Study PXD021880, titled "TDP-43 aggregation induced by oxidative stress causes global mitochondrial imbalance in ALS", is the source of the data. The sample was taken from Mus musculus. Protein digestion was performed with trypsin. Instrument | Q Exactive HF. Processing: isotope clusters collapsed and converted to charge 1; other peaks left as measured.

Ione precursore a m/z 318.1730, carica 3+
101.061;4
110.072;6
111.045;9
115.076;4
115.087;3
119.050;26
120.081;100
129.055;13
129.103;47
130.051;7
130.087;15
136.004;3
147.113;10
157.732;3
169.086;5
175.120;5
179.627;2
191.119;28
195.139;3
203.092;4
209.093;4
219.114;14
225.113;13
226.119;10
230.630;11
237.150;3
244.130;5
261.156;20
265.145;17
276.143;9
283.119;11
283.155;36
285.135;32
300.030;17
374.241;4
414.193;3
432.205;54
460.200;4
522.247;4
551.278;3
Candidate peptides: {"FHFFINK": "high"}
Molecular formula: C49H65N11O9
Precursor mass error: +0.5 ppm
Explained intensity: 52%
Bond coverage: 5 of 6
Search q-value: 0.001
Protein match: U3 small nucleolar RNA-associated protein 25 homolog (Utp25, Q8BTT6)
Neutral mass: 951.497 Da
Residues the ladder does not order: F1-H2
Assigned peaks: {"110.07": "imm H", "120.08": "imm F", "129.10": "y(1)-H2O", "130.09": "y(1)-NH3", "147.11": "y(1)", "244.13": "y(2)-NH3", "261.16": "y(2)", "285.14": "b(2)", "374.24": "y(3)", "414.19": "b(3)-H2O", "432.21": "b(3)"}